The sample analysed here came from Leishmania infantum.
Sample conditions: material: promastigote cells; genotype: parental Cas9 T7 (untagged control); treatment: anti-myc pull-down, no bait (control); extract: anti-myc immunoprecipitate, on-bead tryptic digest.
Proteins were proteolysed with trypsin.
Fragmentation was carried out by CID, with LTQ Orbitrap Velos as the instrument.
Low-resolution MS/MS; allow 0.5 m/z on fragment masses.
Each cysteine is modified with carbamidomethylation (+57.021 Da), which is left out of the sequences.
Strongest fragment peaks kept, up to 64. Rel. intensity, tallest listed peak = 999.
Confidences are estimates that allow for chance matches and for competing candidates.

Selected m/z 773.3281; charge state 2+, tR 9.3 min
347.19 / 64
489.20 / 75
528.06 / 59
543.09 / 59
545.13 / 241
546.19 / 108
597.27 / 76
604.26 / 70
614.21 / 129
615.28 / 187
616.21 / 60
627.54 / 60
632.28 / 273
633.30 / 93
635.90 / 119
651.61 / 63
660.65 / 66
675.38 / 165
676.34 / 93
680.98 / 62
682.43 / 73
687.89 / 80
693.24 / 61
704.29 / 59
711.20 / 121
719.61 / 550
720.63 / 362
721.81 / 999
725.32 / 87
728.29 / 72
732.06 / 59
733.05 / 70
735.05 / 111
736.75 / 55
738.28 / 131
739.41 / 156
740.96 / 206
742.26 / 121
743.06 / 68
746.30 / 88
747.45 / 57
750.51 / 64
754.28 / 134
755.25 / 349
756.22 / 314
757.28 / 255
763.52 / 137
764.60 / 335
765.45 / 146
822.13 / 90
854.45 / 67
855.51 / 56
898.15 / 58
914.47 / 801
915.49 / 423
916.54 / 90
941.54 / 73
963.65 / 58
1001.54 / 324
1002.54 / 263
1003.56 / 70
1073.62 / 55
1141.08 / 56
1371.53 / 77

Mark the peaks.
y(3) +GDR (347.19); y(5) +AA (489.20); y(7) +AD (675.38); y(8) +A (746.30); y(10) +PA (914.47); y(11) +S (1001.54); b(5) (545.13); b(6) +S (632.28); b(15) (1371.53); y(8)-H2O (728.29); b(6)-H2O (614.21); b(6)-NH3 (615.28); b(7)-H2O (711.20); b(9)-NH3 (854.45); prec-H2O++ (764.60); b(5) M+1 (546.19); b(6)-NH3 M+1 (616.21); b(6) M+1 (633.30); y(7) M+1 (676.34); y(10) M+1 (915.49); y(11) M+1 (1002.54)

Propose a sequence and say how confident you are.
DEDNASPAAADAAGDR
ID confidence: 99%
Other candidates: none close